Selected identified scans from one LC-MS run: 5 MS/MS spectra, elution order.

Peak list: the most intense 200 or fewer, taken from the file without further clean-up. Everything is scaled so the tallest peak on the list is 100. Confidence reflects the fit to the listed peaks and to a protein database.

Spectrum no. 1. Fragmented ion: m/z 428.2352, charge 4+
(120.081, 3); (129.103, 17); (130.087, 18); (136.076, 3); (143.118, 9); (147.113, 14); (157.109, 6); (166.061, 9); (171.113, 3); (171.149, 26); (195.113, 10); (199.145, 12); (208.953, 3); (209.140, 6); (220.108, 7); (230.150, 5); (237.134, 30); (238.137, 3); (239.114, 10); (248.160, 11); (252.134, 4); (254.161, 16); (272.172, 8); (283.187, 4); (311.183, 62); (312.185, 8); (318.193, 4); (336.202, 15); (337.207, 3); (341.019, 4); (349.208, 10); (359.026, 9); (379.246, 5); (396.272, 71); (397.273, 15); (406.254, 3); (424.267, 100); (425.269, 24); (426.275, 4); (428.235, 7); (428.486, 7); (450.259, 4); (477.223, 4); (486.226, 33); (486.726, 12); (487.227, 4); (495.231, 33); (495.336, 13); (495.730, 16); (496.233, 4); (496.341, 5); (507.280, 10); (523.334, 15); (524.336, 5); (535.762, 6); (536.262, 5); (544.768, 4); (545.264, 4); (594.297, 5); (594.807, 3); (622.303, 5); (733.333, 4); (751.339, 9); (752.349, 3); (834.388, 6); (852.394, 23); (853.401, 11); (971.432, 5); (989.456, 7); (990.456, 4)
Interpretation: RPGLVVVHTEDGTTTK
ID confidence: high, 99%
Share of listed intensity explained: 87% | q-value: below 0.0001
Fragment annotation: 129.10: y1-H2O | 130.09: y1-NH3 | 143.12: int. GL-CO | 147.11: y1 | 171.11: int. GL | 171.15: int. VV-CO | 199.15: int. VV | 230.15: y2-H2O | 237.13: b2-NH3 | 238.14: b2-NH3 isotope | 239.11: int. HT | 248.16: y2 | 254.16: b2 | 283.19: a3 | 311.18: b3 | 312.19: b3 isotope | 336.20: int. VVH | 337.21: int. VVH isotope | 349.21: y3 | 396.27: a4 | 397.27: a4 isotope | 406.25: b4-H2O | 424.27: b4 | 425.27: b4 isotope | 426.28: b4 2nd isotope | 428.24: precursor(4+) | 428.49: precursor(4+) isotope | 450.26: y4 | 486.23: y9-H2O(2+) | 486.73: y9-H2O(2+) isotope | 487.23: y9-H2O(2+) 2nd isotope | 495.23: y9(2+) | 495.73: y9(2+) isotope | 496.23: y9(2+) 2nd isotope | 507.28: y5 | 523.33: b5 | 524.34: b5 isotope | 535.76: y10-H2O(2+) | 536.26: y10-H2O(2+) isotope | 544.77: y10(2+) | 594.30: y11(2+) | 622.30: y6 | 733.33: y7-H2O | 751.34: y7 | 752.35: y7 isotope | 834.39: y8-H2O | 852.39: y8 | 853.40: y8 isotope | 971.43: y9-H2O | 989.46: y9 | 990.46: y9 isotope

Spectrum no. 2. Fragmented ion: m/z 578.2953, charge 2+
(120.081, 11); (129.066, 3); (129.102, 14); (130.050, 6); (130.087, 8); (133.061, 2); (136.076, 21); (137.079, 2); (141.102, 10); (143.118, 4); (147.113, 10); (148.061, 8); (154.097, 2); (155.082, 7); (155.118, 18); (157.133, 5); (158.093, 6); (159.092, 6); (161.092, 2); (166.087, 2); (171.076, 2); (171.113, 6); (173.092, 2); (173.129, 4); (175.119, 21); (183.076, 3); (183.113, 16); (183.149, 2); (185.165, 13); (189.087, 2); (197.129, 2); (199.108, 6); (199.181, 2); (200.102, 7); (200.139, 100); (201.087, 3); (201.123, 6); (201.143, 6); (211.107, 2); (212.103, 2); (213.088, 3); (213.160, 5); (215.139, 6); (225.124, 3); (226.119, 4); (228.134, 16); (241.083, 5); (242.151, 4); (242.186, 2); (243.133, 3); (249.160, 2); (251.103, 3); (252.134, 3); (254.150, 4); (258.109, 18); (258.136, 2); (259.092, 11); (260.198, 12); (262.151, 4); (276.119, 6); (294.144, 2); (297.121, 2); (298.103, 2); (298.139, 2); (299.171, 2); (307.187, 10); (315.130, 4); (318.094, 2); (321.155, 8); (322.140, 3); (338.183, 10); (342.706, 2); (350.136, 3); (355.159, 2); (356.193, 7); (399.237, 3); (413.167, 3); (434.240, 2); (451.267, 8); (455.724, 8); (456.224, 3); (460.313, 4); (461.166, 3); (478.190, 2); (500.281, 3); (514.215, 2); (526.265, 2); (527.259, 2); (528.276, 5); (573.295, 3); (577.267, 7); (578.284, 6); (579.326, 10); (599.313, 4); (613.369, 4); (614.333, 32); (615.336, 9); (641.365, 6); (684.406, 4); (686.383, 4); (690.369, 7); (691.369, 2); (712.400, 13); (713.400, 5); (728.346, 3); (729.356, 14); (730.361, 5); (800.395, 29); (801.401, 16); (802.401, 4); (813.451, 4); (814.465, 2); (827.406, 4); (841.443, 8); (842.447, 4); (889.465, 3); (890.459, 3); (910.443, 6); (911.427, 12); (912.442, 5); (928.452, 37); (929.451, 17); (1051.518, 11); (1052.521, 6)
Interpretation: NIQADYLYR
ID confidence: high, 99%
Share of listed intensity explained: 47% | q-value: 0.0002
Fragment annotation: 136.08: imm. Y | 137.08: imm. Y isotope | 158.09: y1-NH3 | 175.12: y1 | 200.10: int. QA | 200.14: a2 | 201.14: a2 isotope | 211.11: b2-NH3 | 228.13: b2 | 242.15: int. IQ | 315.13: int. QAD | 321.16: y2-NH3 | 338.18: y2 | 350.14: int. ADY | 356.19: b3 | 434.24: y3-NH3 | 451.27: y3 | 455.72: y7-H2O(2+) | 456.22: y7-H2O(2+) isotope | 478.19: int. QADY | 614.33: y4 | 615.34: y4 isotope | 729.36: y5 | 730.36: y5 isotope | 800.40: y6 | 801.40: y6 isotope | 802.40: y6 2nd isotope | 910.44: y7-H2O | 911.43: y7-NH3 | 928.45: y7 | 929.45: y7 isotope

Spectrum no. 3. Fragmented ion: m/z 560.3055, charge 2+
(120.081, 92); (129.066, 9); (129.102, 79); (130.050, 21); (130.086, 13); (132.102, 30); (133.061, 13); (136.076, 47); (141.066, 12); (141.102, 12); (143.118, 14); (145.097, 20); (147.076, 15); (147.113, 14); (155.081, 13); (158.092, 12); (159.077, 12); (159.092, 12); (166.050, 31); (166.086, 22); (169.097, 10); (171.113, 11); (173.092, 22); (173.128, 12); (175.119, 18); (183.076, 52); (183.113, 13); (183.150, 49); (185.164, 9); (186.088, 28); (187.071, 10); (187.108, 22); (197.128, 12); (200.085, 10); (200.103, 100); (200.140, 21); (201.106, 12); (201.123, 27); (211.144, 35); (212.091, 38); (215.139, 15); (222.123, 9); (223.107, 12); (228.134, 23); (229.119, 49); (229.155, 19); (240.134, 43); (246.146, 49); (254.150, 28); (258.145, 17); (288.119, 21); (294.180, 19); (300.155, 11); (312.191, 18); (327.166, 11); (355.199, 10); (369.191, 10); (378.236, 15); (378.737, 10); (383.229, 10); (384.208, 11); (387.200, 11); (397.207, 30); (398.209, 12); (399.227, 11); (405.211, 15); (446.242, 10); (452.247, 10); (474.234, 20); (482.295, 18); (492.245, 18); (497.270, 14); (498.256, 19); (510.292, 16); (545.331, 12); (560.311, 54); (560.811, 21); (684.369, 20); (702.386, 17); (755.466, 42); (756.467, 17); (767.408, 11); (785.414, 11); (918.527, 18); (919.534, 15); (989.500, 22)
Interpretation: EKFSPLTANL
ID confidence: high, 99%
Share of listed intensity explained: 26% | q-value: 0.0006
Fragment annotation: 120.08: imm. F | 132.10: y1 | 228.13: y2-H2O | 229.12: y2-NH3 | 240.13: b2-H2O | 246.15: y2 | 258.15: b2 | 294.18: int. PLT-H2O | 300.16: y3-NH3 | 312.19: int. PLT | 383.23: int. PLTA | 387.20: b3-H2O | 405.21: b3 | 474.23: b4-H2O | 492.25: b4 | 497.27: int. PLTAN | 684.37: b6-H2O | 702.39: b6 | 785.41: b7-H2O

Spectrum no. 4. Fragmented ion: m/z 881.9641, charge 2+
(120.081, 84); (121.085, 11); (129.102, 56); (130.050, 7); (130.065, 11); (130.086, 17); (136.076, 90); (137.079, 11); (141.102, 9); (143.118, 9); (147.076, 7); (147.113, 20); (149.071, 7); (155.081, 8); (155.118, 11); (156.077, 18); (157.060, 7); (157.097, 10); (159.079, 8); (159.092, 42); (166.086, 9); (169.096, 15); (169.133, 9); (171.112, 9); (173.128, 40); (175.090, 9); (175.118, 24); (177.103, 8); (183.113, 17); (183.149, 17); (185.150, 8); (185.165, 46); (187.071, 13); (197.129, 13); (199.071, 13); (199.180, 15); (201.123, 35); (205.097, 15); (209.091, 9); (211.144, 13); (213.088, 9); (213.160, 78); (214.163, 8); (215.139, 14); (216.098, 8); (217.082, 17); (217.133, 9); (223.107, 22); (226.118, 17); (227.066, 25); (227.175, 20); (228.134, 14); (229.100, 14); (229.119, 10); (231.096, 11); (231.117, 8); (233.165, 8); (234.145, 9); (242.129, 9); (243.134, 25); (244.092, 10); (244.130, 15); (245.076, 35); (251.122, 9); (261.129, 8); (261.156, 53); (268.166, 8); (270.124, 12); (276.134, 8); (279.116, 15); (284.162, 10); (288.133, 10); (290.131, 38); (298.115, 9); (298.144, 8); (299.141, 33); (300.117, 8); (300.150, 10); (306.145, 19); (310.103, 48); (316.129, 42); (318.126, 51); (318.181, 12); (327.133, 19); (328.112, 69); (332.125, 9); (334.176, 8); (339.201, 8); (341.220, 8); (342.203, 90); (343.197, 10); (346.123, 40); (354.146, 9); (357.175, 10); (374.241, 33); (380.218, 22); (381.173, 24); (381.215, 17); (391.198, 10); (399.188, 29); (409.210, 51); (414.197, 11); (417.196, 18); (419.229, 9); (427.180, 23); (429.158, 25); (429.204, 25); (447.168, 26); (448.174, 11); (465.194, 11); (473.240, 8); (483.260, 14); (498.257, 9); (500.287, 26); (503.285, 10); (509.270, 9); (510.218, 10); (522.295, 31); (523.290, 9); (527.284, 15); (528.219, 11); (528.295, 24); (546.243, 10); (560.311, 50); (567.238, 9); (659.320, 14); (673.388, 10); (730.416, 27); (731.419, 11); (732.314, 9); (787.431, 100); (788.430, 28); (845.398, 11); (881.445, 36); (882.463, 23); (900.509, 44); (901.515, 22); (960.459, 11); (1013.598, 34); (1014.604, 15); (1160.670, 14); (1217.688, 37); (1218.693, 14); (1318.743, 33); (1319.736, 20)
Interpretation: EDTVTGFLLGGIGELNK
ID confidence: high, 99%
Share of listed intensity explained: 39% | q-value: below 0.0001
Fragment annotation: 120.08: imm. F | 121.09: imm. F isotope | 129.10: y1-H2O | 130.09: y1-NH3 | 147.11: y1 | 217.08: a2 | 227.07: b2-H2O | 228.13: int. LGG | 244.13: y2-NH3 | 245.08: b2 | 261.16: y2 | 288.13: int. TGF-H2O | 306.15: int. TGF | 318.13: a3 | 318.18: int. GFL | 328.11: b3-H2O | 341.22: int. LLGG | 346.12: b3 | 357.18: int. ELN | 374.24: y3 | 414.20: int. GELN | 417.20: int. DTVT | 419.23: int. TGFL | 427.18: b4-H2O | 503.29: y4 | 546.24: b5 | 560.31: y5 | 673.39: y6 | 730.42: y7 | 731.42: y7 isotope | 732.31: b7-H2O | 787.43: y8 | 788.43: y8 isotope | 845.40: b8-H2O | 900.51: y9 | 901.52: y9 isotope | 1013.60: y10 | 1014.60: y10 isotope | 1160.67: y11 | 1217.69: y12 | 1218.69: y12 isotope | 1318.74: y13 | 1319.74: y13 isotope

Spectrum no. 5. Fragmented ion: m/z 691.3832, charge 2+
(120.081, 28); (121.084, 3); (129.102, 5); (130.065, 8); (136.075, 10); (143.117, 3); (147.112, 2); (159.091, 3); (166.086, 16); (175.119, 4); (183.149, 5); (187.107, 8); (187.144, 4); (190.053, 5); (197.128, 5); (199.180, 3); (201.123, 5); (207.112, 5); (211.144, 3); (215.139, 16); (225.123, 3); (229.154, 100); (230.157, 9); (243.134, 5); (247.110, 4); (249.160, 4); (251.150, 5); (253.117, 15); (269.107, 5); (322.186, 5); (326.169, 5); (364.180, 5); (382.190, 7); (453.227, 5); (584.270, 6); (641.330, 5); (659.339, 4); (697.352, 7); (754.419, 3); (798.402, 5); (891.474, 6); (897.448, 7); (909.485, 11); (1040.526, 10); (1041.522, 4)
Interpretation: ELTLMALHMIPL
ID confidence: fairly high, 85%
Close rivals: anything else - very low, 15%
Share of listed intensity explained: 55% | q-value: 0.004
Fragment annotation: 211.14: y2-H2O | 215.14: a2 | 225.12: b2-H2O | 229.15: y2 | 230.16: y2 isotope | 243.13: b2 | 251.15: int. LH | 269.11: int. HM | 322.19: int. ALH | 326.17: b3-H2O | 382.19: int. LHM | 453.23: int. MALH | 641.33: b6-H2O | 659.34: b6 | 754.42: b7-H2O | 891.47: b8-H2O | 909.49: b8 | 1040.53: b9 | 1041.52: b9 isotope

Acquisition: The specimen is from Mus musculus. Proteins were digested with trypsin. The peptide ions were fragmented by HCD; the mass spectrometer was Q Exactive HF.